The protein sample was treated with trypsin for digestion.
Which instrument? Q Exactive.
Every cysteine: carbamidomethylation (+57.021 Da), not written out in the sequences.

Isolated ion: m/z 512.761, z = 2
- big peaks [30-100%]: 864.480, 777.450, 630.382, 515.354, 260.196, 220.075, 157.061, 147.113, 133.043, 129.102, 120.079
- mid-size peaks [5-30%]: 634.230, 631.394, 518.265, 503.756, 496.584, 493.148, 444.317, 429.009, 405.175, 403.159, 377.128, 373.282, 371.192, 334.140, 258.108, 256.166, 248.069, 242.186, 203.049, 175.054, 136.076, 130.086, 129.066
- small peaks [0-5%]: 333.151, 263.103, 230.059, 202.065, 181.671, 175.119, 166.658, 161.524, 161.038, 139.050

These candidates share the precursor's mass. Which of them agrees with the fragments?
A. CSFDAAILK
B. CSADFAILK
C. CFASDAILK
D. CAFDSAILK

A - CSFDAAILK.

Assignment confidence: confident
Labelled peaks: 147.113 = y1 +K; 260.196 = y2 +L; 373.282 = y3 +I; 444.317 = y4 +A; 515.354 = y5 +A; 630.382 = y6 +D; 777.450 = y7 +F; 864.480 = y8 +S; 248.069 = b2 +CS; 129.102 = y1-H2O; 130.086 = y1-NH3; 242.186 = y2-H2O; 230.059 = b2-H2O; 377.128 = b3-H2O; 634.230 = b6-H2O; 133.043 = a1; 220.075 = a2; 503.756 = parent-H2O(2+); 256.166 = int. AAI; 258.108 = int. DAA; 263.103 = int. FD; 334.140 = int. FDA; 371.192 = int. DAAI; 405.175 = int. FDAA; 120.079 = Imm-F